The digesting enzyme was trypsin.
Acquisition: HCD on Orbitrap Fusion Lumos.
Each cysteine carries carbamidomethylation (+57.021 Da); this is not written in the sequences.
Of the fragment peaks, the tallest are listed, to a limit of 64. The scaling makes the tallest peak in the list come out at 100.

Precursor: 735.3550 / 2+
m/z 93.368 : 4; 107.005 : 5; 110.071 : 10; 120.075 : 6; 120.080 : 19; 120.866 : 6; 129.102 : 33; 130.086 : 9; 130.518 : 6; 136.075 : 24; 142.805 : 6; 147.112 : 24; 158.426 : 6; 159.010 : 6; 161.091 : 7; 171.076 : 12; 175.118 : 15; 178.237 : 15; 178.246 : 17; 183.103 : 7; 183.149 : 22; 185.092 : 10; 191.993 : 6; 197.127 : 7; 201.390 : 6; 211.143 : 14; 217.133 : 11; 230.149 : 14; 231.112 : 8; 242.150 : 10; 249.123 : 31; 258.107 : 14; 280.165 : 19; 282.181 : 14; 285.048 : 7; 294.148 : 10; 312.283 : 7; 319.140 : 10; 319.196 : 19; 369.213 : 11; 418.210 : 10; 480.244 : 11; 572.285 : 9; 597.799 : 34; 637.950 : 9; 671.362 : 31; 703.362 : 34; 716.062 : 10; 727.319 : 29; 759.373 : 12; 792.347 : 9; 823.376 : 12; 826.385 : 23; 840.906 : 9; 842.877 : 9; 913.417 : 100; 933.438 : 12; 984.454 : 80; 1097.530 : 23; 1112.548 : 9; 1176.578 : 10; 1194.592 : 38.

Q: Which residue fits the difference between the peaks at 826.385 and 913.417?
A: The difference is 87.032, which corresponds to serine (S), residue mass 87.032.

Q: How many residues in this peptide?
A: 14 residues in total.

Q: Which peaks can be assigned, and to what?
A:
136.08 → imm Y
161.09 → a2
171.08 → b2-H2O
175.12 → y1
183.15 → int. PL-CO
185.09 → int. SP
211.14 → int. PL
258.11 → b3-H2O
282.18 → int. PLA
369.21 → int. SPLA
597.80 → y11 2+
727.32 → y6
826.39 → y7
913.42 → y8
984.45 → y9
1097.53 → y10
1176.58 → y11-H2O
1194.59 → y11

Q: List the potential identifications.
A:
- TSSPLASVCTAYGR | near certain